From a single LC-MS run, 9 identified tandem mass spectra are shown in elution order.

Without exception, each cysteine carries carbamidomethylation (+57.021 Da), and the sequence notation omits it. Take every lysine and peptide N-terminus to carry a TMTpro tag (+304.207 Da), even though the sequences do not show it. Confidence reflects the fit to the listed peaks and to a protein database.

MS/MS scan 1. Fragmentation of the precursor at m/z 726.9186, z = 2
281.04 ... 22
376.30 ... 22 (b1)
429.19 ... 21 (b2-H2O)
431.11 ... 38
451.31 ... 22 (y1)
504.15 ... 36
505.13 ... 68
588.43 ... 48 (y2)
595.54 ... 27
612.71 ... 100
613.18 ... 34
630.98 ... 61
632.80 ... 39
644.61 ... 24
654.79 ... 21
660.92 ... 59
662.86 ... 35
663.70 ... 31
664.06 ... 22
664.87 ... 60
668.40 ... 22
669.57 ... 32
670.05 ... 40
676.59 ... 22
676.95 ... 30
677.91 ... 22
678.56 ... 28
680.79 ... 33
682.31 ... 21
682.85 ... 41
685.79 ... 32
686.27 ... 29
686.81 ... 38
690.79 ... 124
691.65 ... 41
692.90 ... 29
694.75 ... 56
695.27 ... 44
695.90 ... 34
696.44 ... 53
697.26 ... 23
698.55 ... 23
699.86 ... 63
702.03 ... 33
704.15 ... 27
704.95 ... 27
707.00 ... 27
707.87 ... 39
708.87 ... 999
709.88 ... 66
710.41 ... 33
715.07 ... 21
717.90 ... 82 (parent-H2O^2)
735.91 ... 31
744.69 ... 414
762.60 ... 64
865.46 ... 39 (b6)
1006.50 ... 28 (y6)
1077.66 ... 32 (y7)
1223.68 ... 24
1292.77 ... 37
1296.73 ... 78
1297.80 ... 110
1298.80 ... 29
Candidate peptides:
* AATTSEHK: 90%
Mods: only the fixed ones
Residues the ladder does not order: T3-E6

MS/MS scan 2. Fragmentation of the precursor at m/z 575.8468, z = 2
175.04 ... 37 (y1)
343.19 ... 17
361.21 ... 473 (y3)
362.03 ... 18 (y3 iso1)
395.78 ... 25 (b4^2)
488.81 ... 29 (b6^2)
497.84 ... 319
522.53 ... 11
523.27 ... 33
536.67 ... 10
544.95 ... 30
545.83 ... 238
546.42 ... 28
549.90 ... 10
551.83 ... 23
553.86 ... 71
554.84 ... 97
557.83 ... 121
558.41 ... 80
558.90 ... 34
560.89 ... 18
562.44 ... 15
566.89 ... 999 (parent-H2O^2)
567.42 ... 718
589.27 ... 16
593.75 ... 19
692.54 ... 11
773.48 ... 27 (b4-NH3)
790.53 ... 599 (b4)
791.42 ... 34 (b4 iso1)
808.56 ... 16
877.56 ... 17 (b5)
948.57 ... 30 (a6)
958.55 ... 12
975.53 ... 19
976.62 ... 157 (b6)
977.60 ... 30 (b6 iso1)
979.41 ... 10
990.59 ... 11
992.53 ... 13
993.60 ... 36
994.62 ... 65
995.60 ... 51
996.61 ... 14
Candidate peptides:
* TRIDSVR: 85%
Mods: only the fixed ones
Residues the ladder does not order: T1-D4

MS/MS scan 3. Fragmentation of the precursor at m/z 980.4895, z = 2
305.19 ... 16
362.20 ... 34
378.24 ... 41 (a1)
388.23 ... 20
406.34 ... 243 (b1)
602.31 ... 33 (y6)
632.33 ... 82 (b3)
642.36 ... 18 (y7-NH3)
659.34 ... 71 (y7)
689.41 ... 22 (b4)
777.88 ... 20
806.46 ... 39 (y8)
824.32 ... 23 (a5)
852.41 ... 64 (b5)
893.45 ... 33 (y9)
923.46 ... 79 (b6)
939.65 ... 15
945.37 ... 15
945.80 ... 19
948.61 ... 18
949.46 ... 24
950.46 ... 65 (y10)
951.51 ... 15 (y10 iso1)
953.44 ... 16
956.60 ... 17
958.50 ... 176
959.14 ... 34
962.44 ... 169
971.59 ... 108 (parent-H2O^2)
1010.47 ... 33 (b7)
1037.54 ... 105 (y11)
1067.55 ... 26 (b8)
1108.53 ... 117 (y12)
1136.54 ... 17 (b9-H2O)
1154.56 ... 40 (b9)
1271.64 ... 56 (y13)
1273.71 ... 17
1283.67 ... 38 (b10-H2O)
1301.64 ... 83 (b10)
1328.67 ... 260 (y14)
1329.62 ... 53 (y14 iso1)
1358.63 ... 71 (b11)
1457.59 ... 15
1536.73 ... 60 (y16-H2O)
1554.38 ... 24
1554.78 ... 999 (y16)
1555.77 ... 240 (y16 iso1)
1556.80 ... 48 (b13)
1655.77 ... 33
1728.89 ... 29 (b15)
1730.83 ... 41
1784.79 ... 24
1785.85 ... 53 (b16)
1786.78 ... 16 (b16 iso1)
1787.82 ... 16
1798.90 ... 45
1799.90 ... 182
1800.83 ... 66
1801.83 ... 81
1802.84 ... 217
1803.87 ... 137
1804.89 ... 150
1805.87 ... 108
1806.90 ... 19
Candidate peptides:
* TPEGYASGSFGPTTAGR: 99%
Mods: only the fixed ones
Residues the ladder does not order: P2-E3, P12-T13, T14-A15

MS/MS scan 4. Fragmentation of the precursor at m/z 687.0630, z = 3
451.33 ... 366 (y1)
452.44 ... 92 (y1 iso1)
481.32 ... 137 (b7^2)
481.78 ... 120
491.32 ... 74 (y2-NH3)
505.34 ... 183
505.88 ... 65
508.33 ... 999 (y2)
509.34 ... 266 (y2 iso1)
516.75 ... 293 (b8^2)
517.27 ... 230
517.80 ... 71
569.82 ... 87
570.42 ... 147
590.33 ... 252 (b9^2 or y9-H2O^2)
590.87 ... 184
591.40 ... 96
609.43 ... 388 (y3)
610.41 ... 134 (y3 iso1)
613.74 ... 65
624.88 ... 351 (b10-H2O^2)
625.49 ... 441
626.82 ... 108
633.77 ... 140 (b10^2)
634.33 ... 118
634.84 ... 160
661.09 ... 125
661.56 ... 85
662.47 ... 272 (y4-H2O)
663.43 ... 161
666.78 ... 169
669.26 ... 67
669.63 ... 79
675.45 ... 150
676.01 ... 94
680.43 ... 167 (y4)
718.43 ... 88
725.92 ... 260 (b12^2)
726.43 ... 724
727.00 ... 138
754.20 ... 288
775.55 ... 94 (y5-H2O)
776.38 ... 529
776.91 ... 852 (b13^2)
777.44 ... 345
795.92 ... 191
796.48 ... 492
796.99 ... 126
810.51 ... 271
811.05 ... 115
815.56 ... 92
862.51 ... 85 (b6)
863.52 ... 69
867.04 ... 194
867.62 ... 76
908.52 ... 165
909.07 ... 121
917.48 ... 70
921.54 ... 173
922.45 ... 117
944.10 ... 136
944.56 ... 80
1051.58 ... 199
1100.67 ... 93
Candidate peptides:
* SGGNEIVAFSLATGK: 90%
Mods: only the fixed ones
Residues the ladder does not order: S1-I6, F9-S10

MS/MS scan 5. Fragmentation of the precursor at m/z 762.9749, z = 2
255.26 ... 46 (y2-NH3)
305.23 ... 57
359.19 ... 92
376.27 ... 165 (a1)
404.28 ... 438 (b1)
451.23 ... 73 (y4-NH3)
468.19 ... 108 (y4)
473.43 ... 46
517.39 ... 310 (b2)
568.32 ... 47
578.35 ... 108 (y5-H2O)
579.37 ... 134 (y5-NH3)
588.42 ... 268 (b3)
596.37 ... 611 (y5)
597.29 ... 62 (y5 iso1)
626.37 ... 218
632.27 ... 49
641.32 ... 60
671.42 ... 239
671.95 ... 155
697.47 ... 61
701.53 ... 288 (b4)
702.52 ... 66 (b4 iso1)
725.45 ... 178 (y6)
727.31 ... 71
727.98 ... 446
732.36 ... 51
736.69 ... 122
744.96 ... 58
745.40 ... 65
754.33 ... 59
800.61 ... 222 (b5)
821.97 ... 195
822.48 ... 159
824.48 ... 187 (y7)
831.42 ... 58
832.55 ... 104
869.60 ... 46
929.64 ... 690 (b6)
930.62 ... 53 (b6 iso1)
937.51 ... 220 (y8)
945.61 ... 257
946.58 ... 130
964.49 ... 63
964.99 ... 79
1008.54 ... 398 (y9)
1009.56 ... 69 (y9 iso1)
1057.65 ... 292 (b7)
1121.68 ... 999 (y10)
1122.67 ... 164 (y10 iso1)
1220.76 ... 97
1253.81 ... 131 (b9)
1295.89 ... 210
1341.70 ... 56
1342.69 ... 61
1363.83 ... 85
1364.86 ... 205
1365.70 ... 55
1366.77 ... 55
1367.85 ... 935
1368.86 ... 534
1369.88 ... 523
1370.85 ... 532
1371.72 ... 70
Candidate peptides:
* VLALVEQPVPR: 99%
Mods: only the fixed ones
Residues the ladder does not order: P8-V9, P10-R11

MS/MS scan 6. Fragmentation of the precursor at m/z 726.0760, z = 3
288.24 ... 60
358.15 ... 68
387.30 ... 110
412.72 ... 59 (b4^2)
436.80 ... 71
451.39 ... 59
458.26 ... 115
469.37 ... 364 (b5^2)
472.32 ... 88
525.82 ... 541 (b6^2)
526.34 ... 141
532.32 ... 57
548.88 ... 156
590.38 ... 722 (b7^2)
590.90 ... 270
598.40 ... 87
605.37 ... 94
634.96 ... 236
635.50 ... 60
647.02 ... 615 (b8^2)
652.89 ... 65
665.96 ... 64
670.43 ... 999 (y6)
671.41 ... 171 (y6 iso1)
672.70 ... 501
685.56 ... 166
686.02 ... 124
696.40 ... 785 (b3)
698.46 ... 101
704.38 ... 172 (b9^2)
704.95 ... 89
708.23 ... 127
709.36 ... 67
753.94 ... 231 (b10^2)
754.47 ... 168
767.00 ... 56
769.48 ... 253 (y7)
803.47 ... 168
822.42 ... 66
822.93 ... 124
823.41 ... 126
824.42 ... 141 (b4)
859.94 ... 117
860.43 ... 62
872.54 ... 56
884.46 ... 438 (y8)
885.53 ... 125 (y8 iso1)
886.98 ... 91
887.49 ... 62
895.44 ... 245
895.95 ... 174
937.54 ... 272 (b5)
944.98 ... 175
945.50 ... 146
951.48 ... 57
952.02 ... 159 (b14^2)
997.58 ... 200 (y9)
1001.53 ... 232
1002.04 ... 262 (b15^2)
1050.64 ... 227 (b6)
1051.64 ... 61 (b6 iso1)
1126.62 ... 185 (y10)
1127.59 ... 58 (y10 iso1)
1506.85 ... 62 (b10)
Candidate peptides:
* YVEQLIELDVPVEAVR: 99%
Mods: only the fixed ones
Residues the ladder does not order: Y1-E3, P11-A14

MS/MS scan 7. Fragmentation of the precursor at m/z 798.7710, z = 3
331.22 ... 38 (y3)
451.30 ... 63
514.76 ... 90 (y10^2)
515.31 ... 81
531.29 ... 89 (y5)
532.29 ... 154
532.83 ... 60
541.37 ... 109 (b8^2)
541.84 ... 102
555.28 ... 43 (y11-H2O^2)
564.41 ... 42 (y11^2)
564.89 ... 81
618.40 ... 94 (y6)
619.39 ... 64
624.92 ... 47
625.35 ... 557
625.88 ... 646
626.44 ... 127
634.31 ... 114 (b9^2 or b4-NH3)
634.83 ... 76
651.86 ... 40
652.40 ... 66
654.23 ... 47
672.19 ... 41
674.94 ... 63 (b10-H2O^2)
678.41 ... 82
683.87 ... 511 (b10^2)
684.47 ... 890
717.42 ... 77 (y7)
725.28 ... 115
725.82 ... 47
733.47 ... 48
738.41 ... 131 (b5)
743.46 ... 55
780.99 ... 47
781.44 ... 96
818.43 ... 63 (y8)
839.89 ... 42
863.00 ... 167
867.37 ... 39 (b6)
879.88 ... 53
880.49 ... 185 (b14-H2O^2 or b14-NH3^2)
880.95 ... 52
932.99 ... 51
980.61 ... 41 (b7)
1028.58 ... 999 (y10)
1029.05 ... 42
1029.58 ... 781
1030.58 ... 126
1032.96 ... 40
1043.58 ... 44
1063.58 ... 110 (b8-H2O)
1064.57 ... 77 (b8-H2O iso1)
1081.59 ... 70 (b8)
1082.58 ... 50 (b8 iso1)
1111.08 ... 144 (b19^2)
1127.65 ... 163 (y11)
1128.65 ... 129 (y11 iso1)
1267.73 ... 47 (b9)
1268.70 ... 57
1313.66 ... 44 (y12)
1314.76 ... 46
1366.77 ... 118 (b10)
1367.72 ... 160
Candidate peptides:
* AAGFSELTWVPLTVSEAGVR: 99%
Mods: only the fixed ones
Residues the ladder does not order: A1-S5, P11-L12, E16-A17, G18-V19

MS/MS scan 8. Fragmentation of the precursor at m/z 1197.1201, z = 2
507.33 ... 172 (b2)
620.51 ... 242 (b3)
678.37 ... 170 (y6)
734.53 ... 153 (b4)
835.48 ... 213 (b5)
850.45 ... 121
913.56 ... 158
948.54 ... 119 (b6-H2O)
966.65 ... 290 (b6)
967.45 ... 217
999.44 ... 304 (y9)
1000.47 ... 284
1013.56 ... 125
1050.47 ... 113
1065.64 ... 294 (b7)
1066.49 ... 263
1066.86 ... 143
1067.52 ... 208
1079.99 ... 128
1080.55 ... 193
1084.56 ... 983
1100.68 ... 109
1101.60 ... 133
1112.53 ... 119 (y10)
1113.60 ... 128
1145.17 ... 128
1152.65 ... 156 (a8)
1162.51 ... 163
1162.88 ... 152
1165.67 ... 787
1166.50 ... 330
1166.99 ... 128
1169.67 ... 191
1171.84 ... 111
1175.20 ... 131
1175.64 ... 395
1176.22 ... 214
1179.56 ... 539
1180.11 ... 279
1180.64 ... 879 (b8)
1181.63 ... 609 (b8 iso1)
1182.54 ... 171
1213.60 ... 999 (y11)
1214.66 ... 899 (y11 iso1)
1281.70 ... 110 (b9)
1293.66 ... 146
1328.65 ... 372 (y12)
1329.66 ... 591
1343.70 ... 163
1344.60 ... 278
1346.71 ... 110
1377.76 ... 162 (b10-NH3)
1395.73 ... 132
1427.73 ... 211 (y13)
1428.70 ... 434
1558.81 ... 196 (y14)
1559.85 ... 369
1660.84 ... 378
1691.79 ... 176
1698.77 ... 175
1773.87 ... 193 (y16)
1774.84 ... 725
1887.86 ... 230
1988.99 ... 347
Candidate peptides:
* TTINTMVDTLSSFSSEVTR: 90%
Mods: only the fixed ones
Residues the ladder does not order: T1-T2, S11-F13, S14-R19

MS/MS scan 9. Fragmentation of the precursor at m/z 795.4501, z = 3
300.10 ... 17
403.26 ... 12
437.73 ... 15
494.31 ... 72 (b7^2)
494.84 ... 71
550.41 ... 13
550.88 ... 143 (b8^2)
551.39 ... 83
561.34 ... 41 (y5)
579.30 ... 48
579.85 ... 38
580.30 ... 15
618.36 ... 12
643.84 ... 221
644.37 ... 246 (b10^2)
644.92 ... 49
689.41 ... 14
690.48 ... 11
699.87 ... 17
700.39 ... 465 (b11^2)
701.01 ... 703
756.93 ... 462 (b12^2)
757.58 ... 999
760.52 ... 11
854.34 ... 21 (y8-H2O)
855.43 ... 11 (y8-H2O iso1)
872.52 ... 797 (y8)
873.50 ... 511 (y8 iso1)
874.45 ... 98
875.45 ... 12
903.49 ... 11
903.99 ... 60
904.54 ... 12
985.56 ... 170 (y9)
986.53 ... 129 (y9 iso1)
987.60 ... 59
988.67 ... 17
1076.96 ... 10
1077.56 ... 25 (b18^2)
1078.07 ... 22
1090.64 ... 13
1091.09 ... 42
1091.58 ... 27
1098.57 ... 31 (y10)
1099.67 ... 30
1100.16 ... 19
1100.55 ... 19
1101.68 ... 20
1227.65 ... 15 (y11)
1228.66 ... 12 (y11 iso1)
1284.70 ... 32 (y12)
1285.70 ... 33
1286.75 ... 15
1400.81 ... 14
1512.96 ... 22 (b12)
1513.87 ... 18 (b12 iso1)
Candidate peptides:
* EIAAANLLGELLPTLDDVGR: 99%
Mods: only the fixed ones
Residues the ladder does not order: E1-L7, P13-L15, D16-V18, G19-R20

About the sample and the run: The sample was prepared from Streptomyces formicae. Conditions of this sample: material: whole-cell biomass; medium: SFM agar; time: 5 days growth. The proteins underwent trypsin digestion. Fragmentation was carried out by CID, with Orbitrap Eclipse as the instrument. The fragment scans are low resolution (about ±0.5 m/z).